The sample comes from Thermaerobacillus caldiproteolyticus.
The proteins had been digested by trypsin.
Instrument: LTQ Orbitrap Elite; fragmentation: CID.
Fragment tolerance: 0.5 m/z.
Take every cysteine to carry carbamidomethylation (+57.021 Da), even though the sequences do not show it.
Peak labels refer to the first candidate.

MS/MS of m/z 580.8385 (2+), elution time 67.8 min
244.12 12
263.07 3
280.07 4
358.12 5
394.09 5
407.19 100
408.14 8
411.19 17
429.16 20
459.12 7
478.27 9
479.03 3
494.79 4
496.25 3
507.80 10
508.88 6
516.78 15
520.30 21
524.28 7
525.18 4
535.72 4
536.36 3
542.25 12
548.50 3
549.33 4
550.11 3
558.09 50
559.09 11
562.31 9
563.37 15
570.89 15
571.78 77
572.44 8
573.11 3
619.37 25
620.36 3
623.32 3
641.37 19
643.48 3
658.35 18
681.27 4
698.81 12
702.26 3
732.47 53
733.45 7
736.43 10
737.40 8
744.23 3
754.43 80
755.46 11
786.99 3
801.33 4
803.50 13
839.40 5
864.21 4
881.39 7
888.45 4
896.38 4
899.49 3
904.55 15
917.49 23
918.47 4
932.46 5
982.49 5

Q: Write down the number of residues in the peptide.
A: A total of 11 residues.

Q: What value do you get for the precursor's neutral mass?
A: 1159.662 Da, i.e. (m/z − 1.00728) × 2.

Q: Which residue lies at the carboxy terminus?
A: That is lysine (K).

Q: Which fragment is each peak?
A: y3 (407.19), b8 (754.43), p-H2O++ (571.78), y6 (732.47), y5 (619.37), b9 (917.49), y4 (520.30), b5 (429.16), b7 (641.37), b5-H2O (411.19), y9++ (516.78), y8 (904.55), y7 (803.50), y2 (244.12), b6 (542.25), b8 isotope (755.46), b8-H2O (736.43), y3 isotope (408.14), b6-H2O (524.28), y6 isotope (733.45), b4 (358.12), b9 isotope (918.47), b9-H2O (899.49), y5 isotope (620.36), b7-H2O (623.32)

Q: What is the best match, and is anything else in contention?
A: GAQTALVIYPK
Estimated probability: 99%

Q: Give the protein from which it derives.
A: Putative enzyme related to lactoylglutathione lyase (HNR31_001503, A0A7V9Z628), residues 49 to 59.

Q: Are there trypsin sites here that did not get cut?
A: Count: 0.

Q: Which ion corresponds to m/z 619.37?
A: The peak at m/z 619.37 is assigned to y5, which represents the last 5 residues (VIYPK), charge 1+.

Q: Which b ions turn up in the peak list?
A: b4, b5, b6, b7, b8 and b9.